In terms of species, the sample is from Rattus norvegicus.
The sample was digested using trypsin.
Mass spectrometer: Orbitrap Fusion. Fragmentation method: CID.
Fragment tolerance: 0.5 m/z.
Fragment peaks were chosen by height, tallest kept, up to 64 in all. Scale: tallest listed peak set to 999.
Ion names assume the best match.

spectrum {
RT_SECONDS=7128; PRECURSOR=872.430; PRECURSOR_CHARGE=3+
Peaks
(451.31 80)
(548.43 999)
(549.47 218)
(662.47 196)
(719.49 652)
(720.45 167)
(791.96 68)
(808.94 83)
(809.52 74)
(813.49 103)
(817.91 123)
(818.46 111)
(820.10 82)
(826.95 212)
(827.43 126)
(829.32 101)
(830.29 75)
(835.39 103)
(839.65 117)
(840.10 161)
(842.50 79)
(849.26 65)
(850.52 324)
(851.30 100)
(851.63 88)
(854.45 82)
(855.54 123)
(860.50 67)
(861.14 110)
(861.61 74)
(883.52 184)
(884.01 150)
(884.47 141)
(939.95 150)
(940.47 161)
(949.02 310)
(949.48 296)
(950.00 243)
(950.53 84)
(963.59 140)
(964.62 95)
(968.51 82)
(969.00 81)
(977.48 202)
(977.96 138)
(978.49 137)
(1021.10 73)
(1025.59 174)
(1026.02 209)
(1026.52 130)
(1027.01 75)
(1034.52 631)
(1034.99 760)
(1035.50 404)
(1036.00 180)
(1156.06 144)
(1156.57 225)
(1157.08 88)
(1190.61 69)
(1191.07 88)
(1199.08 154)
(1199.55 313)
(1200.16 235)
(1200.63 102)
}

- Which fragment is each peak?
  y1+ at 451.31, y2+ at 548.43, y2+ iso1 at 549.47, y3+ at 662.47, y4+ at 719.49, y4+ iso1 at 720.45, y5+ at 850.52, b14++ at 883.52, b15++ at 949.02, y6+ at 963.59, b16-H2O++ at 968.51, b16++ at 977.48, b17++ or y7+ at 1034.52

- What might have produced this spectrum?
  (+304.21)-YFDSFGDLSSASAIMGNPK(+304.21)
ID confidence: 0.99